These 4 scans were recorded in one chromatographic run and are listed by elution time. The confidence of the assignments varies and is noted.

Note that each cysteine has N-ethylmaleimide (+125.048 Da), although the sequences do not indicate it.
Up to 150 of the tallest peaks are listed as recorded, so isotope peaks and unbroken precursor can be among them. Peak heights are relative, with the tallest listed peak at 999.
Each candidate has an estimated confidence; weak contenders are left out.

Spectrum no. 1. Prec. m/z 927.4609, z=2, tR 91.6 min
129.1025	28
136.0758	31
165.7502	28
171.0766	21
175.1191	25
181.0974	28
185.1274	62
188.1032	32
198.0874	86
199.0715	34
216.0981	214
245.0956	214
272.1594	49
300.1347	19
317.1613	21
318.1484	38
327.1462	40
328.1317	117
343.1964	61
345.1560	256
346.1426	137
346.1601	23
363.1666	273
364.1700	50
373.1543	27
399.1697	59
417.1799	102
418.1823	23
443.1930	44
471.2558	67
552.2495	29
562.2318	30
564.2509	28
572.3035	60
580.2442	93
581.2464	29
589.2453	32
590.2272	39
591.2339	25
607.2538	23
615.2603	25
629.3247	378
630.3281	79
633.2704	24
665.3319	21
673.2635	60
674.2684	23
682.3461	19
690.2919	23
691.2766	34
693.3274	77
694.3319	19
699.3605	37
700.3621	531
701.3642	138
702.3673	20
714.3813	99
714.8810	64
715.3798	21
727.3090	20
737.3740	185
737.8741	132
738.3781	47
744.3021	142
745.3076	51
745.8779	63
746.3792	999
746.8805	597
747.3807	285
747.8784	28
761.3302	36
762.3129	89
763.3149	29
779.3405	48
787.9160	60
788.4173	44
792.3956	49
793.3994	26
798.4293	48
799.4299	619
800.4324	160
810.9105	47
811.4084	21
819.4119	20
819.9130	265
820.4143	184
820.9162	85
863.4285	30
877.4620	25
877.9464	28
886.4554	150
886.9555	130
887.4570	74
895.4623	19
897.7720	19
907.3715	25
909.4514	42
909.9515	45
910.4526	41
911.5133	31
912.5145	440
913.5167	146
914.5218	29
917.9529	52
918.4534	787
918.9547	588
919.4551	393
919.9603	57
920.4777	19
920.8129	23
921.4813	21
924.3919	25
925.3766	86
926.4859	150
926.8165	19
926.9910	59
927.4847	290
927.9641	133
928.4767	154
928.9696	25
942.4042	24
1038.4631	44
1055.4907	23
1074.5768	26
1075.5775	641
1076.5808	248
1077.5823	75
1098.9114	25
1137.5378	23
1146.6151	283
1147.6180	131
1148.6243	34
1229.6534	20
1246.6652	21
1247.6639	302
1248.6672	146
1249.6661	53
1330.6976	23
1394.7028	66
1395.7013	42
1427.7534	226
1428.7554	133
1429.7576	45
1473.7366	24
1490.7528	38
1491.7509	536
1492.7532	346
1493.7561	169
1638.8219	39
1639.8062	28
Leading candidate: QSFPM(+15.99)TAYIVAGTQASR(+10.01), probability 99%
Mass error: +3.0 ppm
Peak labels:
- imm. Y, 136.0758
- y1, 185.1274
- a2, 188.1032
- b2-18, 198.0874
- b2-17, 199.0715
- b2, 216.0981
- PM(+15.99) internal, 245.0956
- y2, 272.1594
- y3, 343.1964
- b3-18, 345.1560
- b3-17, 346.1426
- b3-18 isotope, 346.1601
- b3, 363.1666
- b3 isotope, 364.1700
- PM(+15.99)TA internal, 417.1799
- PM(+15.99)TA internal isotope, 418.1823
- b4-17, 443.1930
- y4, 471.2558
- y5, 572.3035
- PM(+15.99)TAY internal, 580.2442
- PM(+15.99)TAY internal isotope, 581.2464
- b5-18, 589.2453
- b5-17, 590.2272
- b5-17 isotope, 591.2339
- b5, 607.2538
- y6, 629.3247
- y6 isotope, 630.3281
- y7-18, 682.3461
- b6-18, 690.2919
- b6-17, 691.2766
- PM(+15.99)TAYI internal, 693.3274
- PM(+15.99)TAYI internal isotope, 694.3319
- y7, 700.3621
- y7 isotope, 701.3642
- y7 2nd isotope, 702.3673
- y14-64^2+, 714.3813
- y14-64^2+ isotope, 714.8810
- y14-64^2+ 2nd isotope, 715.3798
- y14-18^2+, 737.3740
- y14-18^2+ isotope, 737.8741
- y14-18^2+ 2nd isotope, 738.3781
- y14^2+, 746.3792
- y14^2+ isotope, 746.8805
- y14^2+ 2nd isotope, 747.3807
- y14^2+ 3rd isotope, 747.8784
- b7-18, 761.3302
- b7-17, 762.3129
- b7-17 isotope, 763.3149
- b7, 779.3405
- y15-64^2+, 787.9160
- y15-64^2+ isotope, 788.4173
- y8, 799.4299
- y8 isotope, 800.4324
- y15-18^2+, 810.9105
- y15-18^2+ isotope, 811.4084
- y15^2+, 819.9130
- y15^2+ isotope, 820.4143
- y15^2+ 2nd isotope, 820.9162
- y16^2+, 863.4285
- precursor-64^2+, 895.4623
- y9, 912.5145
- y9 isotope, 913.5167
- y9 2nd isotope, 914.5218
- precursor-18^2+, 918.4534
- precursor-18^2+ isotope, 918.9547
- precursor-18^2+ 2nd isotope, 919.4551
- precursor-18^2+ 3rd isotope, 919.9603
- b8-18, 924.3919
- b8-17, 925.3766
- b8, 942.4042
- b9-17, 1038.4631
- b9, 1055.4907
- y10, 1075.5775
- y10 isotope, 1076.5808
- y10 2nd isotope, 1077.5823
- b10-17, 1137.5378
- y11, 1146.6151
- y11 isotope, 1147.6180
- y11 2nd isotope, 1148.6243
- y12-18, 1229.6534
- y12, 1247.6639
- y12 isotope, 1248.6672
- y12 2nd isotope, 1249.6661
- y13-64, 1330.6976
- y13, 1394.7028
- y13 isotope, 1395.7013
- y14-64, 1427.7534
- y14-64 isotope, 1428.7554
- y14-64 2nd isotope, 1429.7576
- y14-18, 1473.7366
- y14, 1491.7509
- y14 isotope, 1492.7532
- y14 2nd isotope, 1493.7561
- y15, 1638.8219

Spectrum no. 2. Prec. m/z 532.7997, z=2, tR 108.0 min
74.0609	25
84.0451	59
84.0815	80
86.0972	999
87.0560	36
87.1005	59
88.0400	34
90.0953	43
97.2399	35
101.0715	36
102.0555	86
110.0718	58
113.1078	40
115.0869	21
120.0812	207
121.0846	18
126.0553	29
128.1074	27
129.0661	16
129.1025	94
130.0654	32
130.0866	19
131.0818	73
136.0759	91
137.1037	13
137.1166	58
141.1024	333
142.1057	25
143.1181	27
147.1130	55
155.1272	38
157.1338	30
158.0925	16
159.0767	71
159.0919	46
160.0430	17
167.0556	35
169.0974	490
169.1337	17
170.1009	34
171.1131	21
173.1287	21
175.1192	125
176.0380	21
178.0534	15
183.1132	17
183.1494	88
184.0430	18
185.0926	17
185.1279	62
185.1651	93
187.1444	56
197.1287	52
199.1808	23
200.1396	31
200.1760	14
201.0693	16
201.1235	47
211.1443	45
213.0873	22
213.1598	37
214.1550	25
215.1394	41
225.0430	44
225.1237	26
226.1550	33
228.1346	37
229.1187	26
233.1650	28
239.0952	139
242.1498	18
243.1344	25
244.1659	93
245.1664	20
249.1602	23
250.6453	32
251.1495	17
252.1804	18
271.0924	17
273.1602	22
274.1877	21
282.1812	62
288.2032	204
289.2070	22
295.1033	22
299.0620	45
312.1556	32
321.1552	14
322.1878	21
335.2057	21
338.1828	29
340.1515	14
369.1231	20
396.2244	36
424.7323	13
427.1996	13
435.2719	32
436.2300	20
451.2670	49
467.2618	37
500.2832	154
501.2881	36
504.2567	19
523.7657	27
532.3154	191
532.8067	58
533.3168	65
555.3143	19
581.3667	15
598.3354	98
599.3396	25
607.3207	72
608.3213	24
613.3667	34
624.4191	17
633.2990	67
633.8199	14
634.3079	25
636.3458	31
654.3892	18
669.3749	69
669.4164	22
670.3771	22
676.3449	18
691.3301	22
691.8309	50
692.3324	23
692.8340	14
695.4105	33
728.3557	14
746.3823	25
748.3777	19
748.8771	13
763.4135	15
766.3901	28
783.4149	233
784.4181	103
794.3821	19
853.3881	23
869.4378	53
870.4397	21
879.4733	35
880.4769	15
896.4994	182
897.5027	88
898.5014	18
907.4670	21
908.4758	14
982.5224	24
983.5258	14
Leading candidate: (+26.02)-AALNAFLYR, probability 80% / none of these, probability 20%
Peak labels:
- imm. L/I, 86.0972
- imm. N, 87.0560
- imm. L/I isotope, 87.1005
- imm. F, 120.0812
- imm. F isotope, 121.0846
- imm. Y, 136.0759
- a2, 141.1024
- a2 isotope, 142.1057
- AL-28 internal, 157.1338
- y1-17, 158.0925
- b2, 169.0974
- b2 isotope, 170.1009
- y1, 175.1192
- AL internal, 185.1279
- LN-28 internal, 200.1396
- LN internal, 228.1346
- b3, 282.1812
- y2-17, 321.1552
- y2, 338.1828
- b4, 396.2244
- y3, 451.2670
- b5, 467.2618
- y4, 598.3354
- y4 isotope, 599.3396
- y5, 669.3749
- y5 isotope, 670.3771
- y6-17, 766.3901
- y6, 783.4149
- y6 isotope, 784.4181
- y7-17, 879.4733
- y7-17 isotope, 880.4769
- y7, 896.4994
- y7 isotope, 897.5027
- y7 2nd isotope, 898.5014

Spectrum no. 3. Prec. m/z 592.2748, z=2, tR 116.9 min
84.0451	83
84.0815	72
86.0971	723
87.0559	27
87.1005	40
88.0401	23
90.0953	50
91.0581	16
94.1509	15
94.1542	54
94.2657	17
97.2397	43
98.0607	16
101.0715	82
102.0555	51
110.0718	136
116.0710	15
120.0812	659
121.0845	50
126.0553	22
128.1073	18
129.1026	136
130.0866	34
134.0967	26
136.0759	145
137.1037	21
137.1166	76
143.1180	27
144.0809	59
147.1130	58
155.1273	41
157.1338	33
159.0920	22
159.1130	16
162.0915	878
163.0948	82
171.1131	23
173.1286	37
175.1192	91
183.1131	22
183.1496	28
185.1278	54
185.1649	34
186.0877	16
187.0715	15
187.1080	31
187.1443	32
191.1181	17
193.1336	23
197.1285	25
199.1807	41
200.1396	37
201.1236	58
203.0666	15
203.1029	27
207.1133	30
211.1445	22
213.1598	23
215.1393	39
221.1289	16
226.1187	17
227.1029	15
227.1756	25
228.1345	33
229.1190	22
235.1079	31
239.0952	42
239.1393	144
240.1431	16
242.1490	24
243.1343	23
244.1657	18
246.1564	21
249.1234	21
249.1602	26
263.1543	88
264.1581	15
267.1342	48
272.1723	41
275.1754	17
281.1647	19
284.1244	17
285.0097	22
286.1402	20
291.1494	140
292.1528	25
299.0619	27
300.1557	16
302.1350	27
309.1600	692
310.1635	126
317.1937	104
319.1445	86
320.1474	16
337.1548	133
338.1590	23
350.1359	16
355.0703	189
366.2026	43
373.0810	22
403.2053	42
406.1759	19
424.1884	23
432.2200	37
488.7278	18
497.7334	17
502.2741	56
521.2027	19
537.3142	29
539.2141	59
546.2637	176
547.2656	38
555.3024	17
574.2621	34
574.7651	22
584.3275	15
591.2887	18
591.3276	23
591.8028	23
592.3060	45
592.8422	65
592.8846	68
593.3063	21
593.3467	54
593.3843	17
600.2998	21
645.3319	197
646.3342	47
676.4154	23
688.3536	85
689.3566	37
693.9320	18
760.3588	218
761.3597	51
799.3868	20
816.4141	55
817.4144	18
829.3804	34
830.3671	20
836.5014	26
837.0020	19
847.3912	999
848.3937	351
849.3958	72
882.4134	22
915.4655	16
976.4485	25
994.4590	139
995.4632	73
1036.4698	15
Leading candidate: (+42.01)-FFSDVNDAAR, probability 75% / none of these, probability 25%
Peak labels:
- imm. N, 87.0559
- imm. D, 88.0401
- imm. F, 120.0812
- imm. F isotope, 121.0845
- a1, 162.0915
- a1 isotope, 163.0948
- y1, 175.1192
- DA internal, 187.0715
- SD internal, 203.0666
- FS-28 internal, 207.1133
- FS internal, 235.1079
- y2, 246.1564
- SDV-18 internal, 284.1244
- SDV internal, 302.1350
- a2, 309.1600
- a2 isotope, 310.1635
- y3, 317.1937
- b2-18, 319.1445
- b2-18 isotope, 320.1474
- b2, 337.1548
- b2 isotope, 338.1590
- FSD internal, 350.1359
- b3-18, 406.1759
- b3, 424.1884
- y4, 432.2200
- y9-18^2+, 488.7278
- y9^2+, 497.7334
- b4-18, 521.2027
- b4, 539.2141
- y5, 546.2637
- y5 isotope, 547.2656
- y6, 645.3319
- y6 isotope, 646.3342
- y7, 760.3588
- y7 isotope, 761.3597
- y8-18, 829.3804
- y8-17, 830.3671
- y8, 847.3912
- y8 isotope, 848.3937
- y8 2nd isotope, 849.3958
- y9-18, 976.4485
- y9, 994.4590
- y9 isotope, 995.4632

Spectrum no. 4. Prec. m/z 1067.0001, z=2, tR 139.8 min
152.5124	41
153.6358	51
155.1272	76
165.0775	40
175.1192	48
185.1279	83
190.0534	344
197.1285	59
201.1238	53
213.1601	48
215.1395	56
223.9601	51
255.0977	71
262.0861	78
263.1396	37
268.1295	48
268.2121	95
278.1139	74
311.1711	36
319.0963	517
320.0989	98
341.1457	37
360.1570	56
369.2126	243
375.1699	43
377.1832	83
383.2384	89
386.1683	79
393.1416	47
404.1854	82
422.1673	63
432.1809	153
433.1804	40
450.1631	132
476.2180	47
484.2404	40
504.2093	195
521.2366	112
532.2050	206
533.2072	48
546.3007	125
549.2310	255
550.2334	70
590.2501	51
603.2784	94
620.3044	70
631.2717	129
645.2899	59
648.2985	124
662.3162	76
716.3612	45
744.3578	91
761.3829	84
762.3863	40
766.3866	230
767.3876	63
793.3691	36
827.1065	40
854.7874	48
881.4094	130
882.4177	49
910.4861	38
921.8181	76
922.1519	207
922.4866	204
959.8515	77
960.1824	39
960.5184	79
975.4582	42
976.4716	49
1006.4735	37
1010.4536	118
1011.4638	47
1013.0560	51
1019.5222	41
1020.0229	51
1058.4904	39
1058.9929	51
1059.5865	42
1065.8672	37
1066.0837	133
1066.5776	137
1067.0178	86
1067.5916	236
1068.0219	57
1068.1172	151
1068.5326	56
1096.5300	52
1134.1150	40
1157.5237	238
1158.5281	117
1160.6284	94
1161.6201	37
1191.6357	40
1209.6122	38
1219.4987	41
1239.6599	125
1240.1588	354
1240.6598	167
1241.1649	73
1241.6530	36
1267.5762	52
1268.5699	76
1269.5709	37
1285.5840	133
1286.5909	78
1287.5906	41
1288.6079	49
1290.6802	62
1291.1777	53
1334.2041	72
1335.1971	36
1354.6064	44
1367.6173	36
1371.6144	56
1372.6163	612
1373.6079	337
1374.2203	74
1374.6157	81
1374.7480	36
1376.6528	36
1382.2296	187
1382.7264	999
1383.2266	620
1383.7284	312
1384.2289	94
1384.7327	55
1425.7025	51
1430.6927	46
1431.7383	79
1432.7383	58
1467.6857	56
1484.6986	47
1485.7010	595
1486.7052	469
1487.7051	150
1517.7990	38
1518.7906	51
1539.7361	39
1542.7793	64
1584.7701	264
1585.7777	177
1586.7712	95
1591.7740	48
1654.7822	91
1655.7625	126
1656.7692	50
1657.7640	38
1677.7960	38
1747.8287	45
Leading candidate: VGDNYVLSQFEDGYYDLK(+8.01), probability 99%
Mass error: +1.3 ppm
Peak labels:
- y1, 155.1272
- y2, 268.2121
- NYV internal, 377.1832
- y3, 383.2384
- b4, 386.1683
- DNY internal, 393.1416
- GDNY internal, 450.1631
- a5, 521.2366
- b5-17, 532.2050
- b5-17 isotope, 533.2072
- y4, 546.3007
- b5, 549.2310
- b5 isotope, 550.2334
- a6, 620.3044
- b6-17, 631.2717
- b6, 648.2985
- b7-17, 744.3578
- b7, 761.3829
- b7 isotope, 762.3863
- y6, 766.3866
- y6 isotope, 767.3876
- y7, 881.4094
- y7 isotope, 882.4177
- b9, 976.4716
- y8, 1010.4536
- y8 isotope, 1011.4638
- precursor-17^2+, 1058.4904
- precursor-17^2+ isotope, 1058.9929
- y9, 1157.5237
- y9 isotope, 1158.5281
- y10-18, 1267.5762
- y10-18 isotope, 1268.5699
- y10-18 2nd isotope, 1269.5709
- y10, 1285.5840
- y10 isotope, 1286.5909
- y10 2nd isotope, 1287.5906
- y11-18, 1354.6064
- b12, 1367.6173
- y11, 1372.6163
- y11 isotope, 1373.6079
- y11 2nd isotope, 1374.6157
- y12-18, 1467.6857
- y12, 1485.7010
- y12 isotope, 1486.7052
- y12 2nd isotope, 1487.7051
- y13, 1584.7701
- y13 isotope, 1585.7777
- y13 2nd isotope, 1586.7712
- y14, 1747.8287

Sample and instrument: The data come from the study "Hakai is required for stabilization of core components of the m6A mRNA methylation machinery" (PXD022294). This one is from Drosophila melanogaster. Recorded for this sample: strain: S2R+; material: cells; silac mix: Hakai knockdown (heavy) vs lacZ control knockdown (light), forward. The protease here was trypsin. The fragmentation method was HCD, and the measurements were made on Q Exactive Plus.